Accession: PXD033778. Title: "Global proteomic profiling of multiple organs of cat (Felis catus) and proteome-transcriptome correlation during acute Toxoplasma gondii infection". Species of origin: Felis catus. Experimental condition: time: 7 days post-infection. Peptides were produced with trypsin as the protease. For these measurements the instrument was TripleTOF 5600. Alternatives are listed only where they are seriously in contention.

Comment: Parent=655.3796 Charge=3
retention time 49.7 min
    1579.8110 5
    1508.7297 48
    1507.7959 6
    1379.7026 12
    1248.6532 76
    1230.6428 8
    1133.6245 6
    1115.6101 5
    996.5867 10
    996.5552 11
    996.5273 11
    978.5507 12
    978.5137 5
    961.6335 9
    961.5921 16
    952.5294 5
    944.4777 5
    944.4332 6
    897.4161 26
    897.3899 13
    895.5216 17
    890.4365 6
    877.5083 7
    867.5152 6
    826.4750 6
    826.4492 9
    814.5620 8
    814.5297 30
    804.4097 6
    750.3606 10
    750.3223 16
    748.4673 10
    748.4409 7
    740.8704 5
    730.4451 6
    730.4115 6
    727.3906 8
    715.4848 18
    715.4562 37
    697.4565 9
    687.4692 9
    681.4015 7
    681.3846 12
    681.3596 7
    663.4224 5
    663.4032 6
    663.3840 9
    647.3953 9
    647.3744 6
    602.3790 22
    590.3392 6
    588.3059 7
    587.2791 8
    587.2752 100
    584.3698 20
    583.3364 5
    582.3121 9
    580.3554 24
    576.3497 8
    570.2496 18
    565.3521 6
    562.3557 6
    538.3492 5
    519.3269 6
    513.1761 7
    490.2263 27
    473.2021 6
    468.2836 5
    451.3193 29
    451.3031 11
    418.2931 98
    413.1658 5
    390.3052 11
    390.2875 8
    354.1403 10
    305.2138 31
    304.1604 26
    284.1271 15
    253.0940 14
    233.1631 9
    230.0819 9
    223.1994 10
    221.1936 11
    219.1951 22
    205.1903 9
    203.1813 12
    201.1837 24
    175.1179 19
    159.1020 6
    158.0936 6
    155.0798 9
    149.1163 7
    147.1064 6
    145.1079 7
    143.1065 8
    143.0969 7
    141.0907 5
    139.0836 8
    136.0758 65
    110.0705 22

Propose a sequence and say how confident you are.
[+304.2054]-LPSLVFLYM[+15.9949]EK[+304.2054] (99%)

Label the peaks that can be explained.
136.0758 = immonium Y, 390.3052 = a1, 418.2931 = b1, 451.3193 = y1, 562.3557 = y2-H2O, 580.3554 = y2, 584.3698 = b3-H2O, 602.3790 = b3, 687.4692 = a4, 697.4565 = b4-H2O, 715.4562 = b4, 727.3906 = y3, 814.5297 = b5, 826.4492 = y4-CH4SO, 890.4365 = y4, 961.5921 = b6

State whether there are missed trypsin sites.
Missed sites: 0.

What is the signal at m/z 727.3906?
m/z 727.3906 represents y3, namely the last 3 residues (MEK), charge 1+.

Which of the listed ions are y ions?
y1, y2, y3 and y4.

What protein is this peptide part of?
LRRNT domain-containing protein (PRELP, A0ABI7XYS0), residues 146 to 156.